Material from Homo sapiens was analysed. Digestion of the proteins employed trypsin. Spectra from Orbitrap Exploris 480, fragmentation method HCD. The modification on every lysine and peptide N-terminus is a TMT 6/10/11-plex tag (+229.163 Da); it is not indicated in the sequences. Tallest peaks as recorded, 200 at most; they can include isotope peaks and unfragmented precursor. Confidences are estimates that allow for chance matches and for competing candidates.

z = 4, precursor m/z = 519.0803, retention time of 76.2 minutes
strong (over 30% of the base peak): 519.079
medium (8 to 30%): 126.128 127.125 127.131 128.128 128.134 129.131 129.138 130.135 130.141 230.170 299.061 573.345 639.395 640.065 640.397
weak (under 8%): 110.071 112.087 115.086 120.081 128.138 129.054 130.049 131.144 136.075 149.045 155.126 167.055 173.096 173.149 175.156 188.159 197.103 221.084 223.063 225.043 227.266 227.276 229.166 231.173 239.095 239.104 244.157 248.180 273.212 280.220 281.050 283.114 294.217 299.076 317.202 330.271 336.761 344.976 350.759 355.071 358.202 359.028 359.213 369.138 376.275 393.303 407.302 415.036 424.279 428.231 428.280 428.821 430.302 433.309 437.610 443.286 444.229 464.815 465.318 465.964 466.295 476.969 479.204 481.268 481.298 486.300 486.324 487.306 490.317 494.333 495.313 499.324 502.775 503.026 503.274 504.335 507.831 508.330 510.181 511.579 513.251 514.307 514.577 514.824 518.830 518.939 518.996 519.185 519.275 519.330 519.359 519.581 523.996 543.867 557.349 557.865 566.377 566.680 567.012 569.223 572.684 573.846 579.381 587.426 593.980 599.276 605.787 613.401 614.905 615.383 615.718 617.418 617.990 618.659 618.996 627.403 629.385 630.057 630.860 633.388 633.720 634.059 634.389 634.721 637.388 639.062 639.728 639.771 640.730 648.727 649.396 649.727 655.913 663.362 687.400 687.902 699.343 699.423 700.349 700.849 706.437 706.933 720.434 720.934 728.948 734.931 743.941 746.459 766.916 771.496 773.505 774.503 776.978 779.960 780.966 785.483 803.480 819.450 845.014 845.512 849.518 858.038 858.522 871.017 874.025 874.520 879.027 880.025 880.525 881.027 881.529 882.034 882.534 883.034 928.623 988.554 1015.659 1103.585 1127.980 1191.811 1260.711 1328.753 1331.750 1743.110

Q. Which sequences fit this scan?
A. KIIDSVRGELQK (0.99)

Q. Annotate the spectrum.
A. 376.275 (y1), 504.335 (y2), 617.418 (y3), 746.459 (y4), 803.480 (y5), 573.345 (y8++), 1260.711 (y9), 630.860 (y9++), 687.400 (y10++), 743.941 (y11++), 587.426 (b1), 294.217 (b1++), 350.759 (b2++), 407.302 (b3++), 928.623 (b4), 464.815 (b4++), 1015.659 (b5), 508.330 (b5++), 557.865 (b6++), 424.279 (b7+++), 443.286 (b8+++), 728.948 (b9++), 486.300 (b9+++), 785.483 (b10++), 523.996 (b10+++), 849.518 (b11++), 566.680 (b11+++), 486.324 (y2-H2O), 244.157 (y2-NH3++), 734.931 (y11-H2O++), 499.324 (b5-H2O++), 627.403 (b7-NH3++), 655.913 (b8-NH3++), 720.434 (b9-NH3++), 776.978 (b10-NH3++), 514.577 (prec-H2O++++), 514.824 (prec-NH3++++), 519.079 (prec++++), 112.087 (Imm-R-NH3), 230.170 (tag ion), 126.128 (reporter), 127.125 (reporter), 127.131 (reporter), 128.128 (reporter), 128.134 (reporter), 128.138 (reporter), 129.131 (reporter), 129.138 (reporter), 130.135 (reporter), 130.141 (reporter), 131.144 (reporter), 231.173 (tag ion isotope), 465.318 (b4++ isotope), 519.330 (prec++++ isotope), 519.581 (prec++++ 2nd isotope), 567.012 (b11+++ isotope), 573.846 (y8++ isotope), 687.902 (y10++ isotope), 720.934 (b9-NH3++ isotope)

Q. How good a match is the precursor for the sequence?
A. -0.2 ppm, based on a calculated m/z of 519.0804.